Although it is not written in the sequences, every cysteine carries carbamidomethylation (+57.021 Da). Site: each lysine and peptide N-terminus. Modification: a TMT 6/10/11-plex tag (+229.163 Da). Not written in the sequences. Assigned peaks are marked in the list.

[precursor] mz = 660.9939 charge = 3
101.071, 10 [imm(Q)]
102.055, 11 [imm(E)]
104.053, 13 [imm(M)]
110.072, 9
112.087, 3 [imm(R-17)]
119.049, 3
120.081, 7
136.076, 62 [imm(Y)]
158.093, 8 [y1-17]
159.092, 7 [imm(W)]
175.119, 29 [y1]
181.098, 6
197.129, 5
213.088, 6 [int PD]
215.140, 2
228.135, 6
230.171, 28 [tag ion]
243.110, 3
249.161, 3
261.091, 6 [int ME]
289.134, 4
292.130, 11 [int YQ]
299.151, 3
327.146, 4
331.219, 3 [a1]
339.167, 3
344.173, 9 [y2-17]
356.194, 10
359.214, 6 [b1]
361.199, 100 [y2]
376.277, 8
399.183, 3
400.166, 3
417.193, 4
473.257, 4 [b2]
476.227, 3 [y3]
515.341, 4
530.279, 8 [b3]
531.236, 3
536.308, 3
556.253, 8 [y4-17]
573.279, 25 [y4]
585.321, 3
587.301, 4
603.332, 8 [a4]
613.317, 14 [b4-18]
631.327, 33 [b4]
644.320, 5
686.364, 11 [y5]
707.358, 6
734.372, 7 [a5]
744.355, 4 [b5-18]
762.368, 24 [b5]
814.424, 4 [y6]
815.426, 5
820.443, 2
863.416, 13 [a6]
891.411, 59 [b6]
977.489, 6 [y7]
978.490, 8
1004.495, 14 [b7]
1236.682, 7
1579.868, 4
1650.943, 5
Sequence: ENGTMEIYQLPDWR
Reliability: confident
Mods: only the fixed ones; Chemical formula: C85[13C]4H134N21[15N]O27S; Precursor error: -0.8 ppm; Explained intensity: 79%; Cleavages seen: 13 of 13; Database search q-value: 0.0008; Protein: Cleavage and polyadenylation specificity factor subunit 1 (CPSF1, Q10570); Protein positions: 790-803; Order taken from the database: none

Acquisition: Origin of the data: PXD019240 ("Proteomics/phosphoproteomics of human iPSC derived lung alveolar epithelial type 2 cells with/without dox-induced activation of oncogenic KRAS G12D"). The sample was sourced from Homo sapiens. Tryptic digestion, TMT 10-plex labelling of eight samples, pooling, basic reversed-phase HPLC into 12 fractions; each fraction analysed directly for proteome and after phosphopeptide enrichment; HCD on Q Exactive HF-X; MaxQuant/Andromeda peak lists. The sample: strain: iPSC line with NKX2-1 GFP and SFTPC tdTomato reporters; material: iPSC-derived alveolar epithelial type 2 cells; genotype: doxycycline-inducible KRAS G12D in AAVS1; extract: whole proteome; tmt mix: doxycycline vs vehicle. Enzyme used for proteolysis: trypsin. Mass spectrometer: Q Exactive HF-X. Peaks come from MaxQuant's processed lists, in which most multiply charged fragments are given as 1+.